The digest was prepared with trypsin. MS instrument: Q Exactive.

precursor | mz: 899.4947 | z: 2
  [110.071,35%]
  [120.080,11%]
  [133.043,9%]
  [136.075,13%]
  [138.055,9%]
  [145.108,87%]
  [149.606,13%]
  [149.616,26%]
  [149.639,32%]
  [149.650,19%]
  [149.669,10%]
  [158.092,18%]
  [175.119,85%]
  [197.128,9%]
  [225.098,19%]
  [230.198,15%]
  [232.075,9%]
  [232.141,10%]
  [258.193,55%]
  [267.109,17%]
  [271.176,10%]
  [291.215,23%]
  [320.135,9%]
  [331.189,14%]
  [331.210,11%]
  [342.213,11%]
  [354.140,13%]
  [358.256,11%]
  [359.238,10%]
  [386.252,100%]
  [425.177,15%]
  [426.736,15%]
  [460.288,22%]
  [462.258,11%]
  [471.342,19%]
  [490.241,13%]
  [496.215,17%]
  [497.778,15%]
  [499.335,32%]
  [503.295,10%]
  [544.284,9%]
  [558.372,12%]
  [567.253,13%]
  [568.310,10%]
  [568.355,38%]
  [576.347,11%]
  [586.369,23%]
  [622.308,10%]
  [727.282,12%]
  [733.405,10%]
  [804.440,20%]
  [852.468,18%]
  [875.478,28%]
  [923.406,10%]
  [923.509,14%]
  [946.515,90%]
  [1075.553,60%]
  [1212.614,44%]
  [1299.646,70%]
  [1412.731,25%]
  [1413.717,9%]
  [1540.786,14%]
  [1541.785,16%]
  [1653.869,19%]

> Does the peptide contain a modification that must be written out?
Yes. Modification list: an iTRAQ 4-plex tag on the N-terminus and carbamidomethylation on C10.

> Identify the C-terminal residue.
The residue is arginine (R).

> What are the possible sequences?
[iTRAQ4plex]-LQISHEAAAC[Carbamidomethyl]ITALR, probability 99%

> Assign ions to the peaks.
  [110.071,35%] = imm H
  [120.080,11%] = none
  [133.043,9%] = imm C(cam)
  [136.075,13%] = none
  [138.055,9%] = none
  [145.108,87%] = intact tag
  [149.606,13%] = none
  [149.616,26%] = none
  [149.639,32%] = none
  [149.650,19%] = none
  [149.669,10%] = none
  [158.092,18%] = y1-NH3
  [175.119,85%] = y1
  [197.128,9%] = none
  [225.098,19%] = internal SH
  [230.198,15%] = a1
  [232.075,9%] = internal AC[Carbamidomethyl]
  [232.141,10%] = none
  [258.193,55%] = b1
  [267.109,17%] = internal HE
  [271.176,10%] = y2-NH3
  [291.215,23%] = none
  [320.135,9%] = none
  [331.189,14%] = none
  [331.210,11%] = none
  [342.213,11%] = y3-NH3
  [354.140,13%] = internal SHE
  [358.256,11%] = a2
  [359.238,10%] = y3
  [386.252,100%] = b2
  [425.177,15%] = internal SHEA
  [426.736,15%] = none
  [460.288,22%] = y4
  [462.258,11%] = b7^2
  [471.342,19%] = a3
  [490.241,13%] = none
  [496.215,17%] = none
  [497.778,15%] = b8^2
  [499.335,32%] = b3
  [503.295,10%] = none
  [544.284,9%] = none
  [558.372,12%] = a4
  [567.253,13%] = none
  [568.310,10%] = none
  [568.355,38%] = b4-H2O
  [576.347,11%] = none
  [586.369,23%] = b4
  [622.308,10%] = none
  [727.282,12%] = none
  [733.405,10%] = y6
  [804.440,20%] = y7
  [852.468,18%] = b6
  [875.478,28%] = y8
  [923.406,10%] = none
  [923.509,14%] = b7
  [946.515,90%] = y9
  [1075.553,60%] = y10
  [1212.614,44%] = y11
  [1299.646,70%] = y12
  [1412.731,25%] = y13
  [1413.717,9%] = none
  [1540.786,14%] = y14
  [1541.785,16%] = y14 isotope
  [1653.869,19%] = none

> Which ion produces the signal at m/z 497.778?
At m/z 497.778: b8^2, corresponding to the first 8 residues (LQISHEAA), charge 2+.

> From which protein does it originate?
ATP-dependent RNA helicase A (Dhx9, E9QNN1), residues 1093 to 1107.